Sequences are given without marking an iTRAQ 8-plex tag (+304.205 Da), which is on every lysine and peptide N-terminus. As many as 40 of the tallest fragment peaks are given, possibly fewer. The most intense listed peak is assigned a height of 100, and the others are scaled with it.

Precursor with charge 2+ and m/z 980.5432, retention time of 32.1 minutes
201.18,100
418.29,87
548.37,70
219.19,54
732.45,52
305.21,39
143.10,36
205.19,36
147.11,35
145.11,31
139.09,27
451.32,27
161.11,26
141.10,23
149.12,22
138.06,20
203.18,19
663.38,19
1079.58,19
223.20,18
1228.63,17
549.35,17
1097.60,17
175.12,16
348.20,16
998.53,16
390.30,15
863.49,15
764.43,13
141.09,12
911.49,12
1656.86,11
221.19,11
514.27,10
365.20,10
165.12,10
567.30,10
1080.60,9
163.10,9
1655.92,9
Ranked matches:
* IMNTFSVMPSPK 0.99
Molecular formula: C74[13C]14H146N20[15N]2O23S2
Calculated monoisotopic mass: 1959.0783 Da
Share of listed intensity explained: 41%
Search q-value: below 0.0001
Protein's organism: Acanthochromis polyacanthus
Measured neutral mass: 1959.072 Da
Residues whose order the peaks leave open: M2-N3, P9-S10
What each peak is: {"cleaved tag": 305.21, "a1": 390.30, "b1": 418.29, "y1": 451.32, "y2": 548.37, "b3": 663.38, "y4": 732.45, "b4": 764.43, "y5": 863.49, "b5": 911.49, "b6": 998.53, "b7-H2O": 1079.58, "b7": 1097.60, "b8": 1228.63}

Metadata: The sample originates from Acanthochromis polyacanthus. Experimental condition: material: whole brain; time: juvenile, 5 weeks old; extract: protein, tryptic peptides, SCX fractionated; mixed channels: control and elevated CO2 (short-term, long-term, inter-generational) for sensitive and tolerant parental phenotypes. Digestion: trypsin. MS used: Q Exactive HF.